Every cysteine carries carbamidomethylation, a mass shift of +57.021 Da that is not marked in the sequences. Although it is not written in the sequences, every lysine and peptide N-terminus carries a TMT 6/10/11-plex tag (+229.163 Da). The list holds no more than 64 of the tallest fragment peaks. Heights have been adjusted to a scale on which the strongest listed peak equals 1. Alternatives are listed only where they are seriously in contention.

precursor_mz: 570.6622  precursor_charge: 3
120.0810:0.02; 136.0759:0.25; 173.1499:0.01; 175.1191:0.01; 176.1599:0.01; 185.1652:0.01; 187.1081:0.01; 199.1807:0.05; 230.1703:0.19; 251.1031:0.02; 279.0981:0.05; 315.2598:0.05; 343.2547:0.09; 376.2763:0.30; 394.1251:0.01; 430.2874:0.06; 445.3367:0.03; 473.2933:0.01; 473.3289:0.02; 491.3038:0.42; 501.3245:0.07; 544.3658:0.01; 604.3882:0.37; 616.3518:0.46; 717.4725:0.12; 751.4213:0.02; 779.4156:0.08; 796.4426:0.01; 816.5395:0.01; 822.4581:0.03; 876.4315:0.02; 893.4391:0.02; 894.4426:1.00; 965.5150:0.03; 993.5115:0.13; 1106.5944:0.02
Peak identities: 376.2763 = y1 +K; 491.3038 = y2 +D; 604.3882 = y3 +L; 717.4725 = y4 +L; 816.5395 = y5 +V; 343.2547 = b1 +I; 430.2874 = b2 +S; 501.3245 = b3 +A; 616.3518 = b4 +D; 779.4156 = b5 +Y; 894.4426 = b6 +D; 993.5115 = b7 +V; 1106.5944 = b8 +L; 473.2933 = y2-H2O; 876.4315 = b6-H2O; 315.2598 = a1; 473.3289 = a3; 751.4213 = a5; 965.5150 = a7; 251.1031 = int(DY-CO); 279.0981 = int(DY); 394.1251 = int(DYD); 136.0759 = immonium Y; 230.1703 = tag ion
Ranking:
- ISADYDVLLDK 0.99
Elemental formula: C72[13C]8H130N14[15N]2O24; Monoisotopic mass: 1708.9653 Da; Explained intensity: 94%; Protein: Thioredoxin-dependent peroxide reductase, mitochondrial (Prx3, Q9VEJ0); Protein positions: 145-155; Order taken from the database: none

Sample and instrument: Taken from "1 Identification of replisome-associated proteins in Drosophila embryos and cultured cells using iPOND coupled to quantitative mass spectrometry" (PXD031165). Source species: Drosophila melanogaster. Experimental condition: extract: iPOND streptavidin pull-down of EdU-labelled nascent chromatin; multiplexed conditions: EdU pulse and thymidine chase replicates. The digesting enzyme was trypsin. Spectra were acquired by HCD fragmentation.